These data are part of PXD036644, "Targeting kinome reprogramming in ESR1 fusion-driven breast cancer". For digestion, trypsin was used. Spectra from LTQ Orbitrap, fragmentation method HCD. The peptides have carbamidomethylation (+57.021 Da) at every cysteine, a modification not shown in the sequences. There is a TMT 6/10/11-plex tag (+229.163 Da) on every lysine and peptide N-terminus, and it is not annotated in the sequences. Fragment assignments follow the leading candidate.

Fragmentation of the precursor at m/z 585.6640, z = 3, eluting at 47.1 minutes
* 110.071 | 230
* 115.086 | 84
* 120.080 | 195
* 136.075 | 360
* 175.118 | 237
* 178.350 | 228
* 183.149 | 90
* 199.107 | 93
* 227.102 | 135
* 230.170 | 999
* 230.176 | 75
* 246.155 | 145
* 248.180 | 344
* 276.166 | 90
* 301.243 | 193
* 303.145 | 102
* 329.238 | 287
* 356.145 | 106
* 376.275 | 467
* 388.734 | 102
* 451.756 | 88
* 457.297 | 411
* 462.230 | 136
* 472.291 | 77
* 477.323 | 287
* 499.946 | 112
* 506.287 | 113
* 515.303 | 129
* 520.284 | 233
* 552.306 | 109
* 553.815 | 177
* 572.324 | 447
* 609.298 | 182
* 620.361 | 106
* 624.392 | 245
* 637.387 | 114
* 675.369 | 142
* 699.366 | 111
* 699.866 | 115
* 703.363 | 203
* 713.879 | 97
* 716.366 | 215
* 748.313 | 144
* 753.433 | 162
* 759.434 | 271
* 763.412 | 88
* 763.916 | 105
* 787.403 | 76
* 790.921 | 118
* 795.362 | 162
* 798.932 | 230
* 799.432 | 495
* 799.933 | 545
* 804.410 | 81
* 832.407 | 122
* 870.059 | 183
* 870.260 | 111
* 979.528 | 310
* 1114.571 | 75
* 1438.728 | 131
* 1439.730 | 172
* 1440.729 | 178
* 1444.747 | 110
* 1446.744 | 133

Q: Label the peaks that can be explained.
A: 376.28 y1+, 477.32 y2+, 624.39 y3+, 753.43 y4+, 979.53 y6+, 713.88 y9++, 329.24 b1+, 457.30 b2+, 620.36 b3+, 388.73 b4++, 759.43 b4-NH3+, 1114.57 b7-NH3+, 301.24 a1+, 356.15 internal PEE, 120.08 imm. F, 136.08 imm. Y, 230.17 whole tag

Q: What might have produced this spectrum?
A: VQYRPEEFTK
Conf.: firm

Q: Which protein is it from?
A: Disks large homolog 5 (DLG5, Q8TDM6, Homo sapiens), residues 1578 to 1587.

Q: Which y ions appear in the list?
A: y1, y2, y3, y4, y6 and y9.

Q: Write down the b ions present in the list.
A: b1, b2, b3 and b4.

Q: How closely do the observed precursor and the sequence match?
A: By calculation the m/z is 585.6662, which means an error of -3.8 ppm.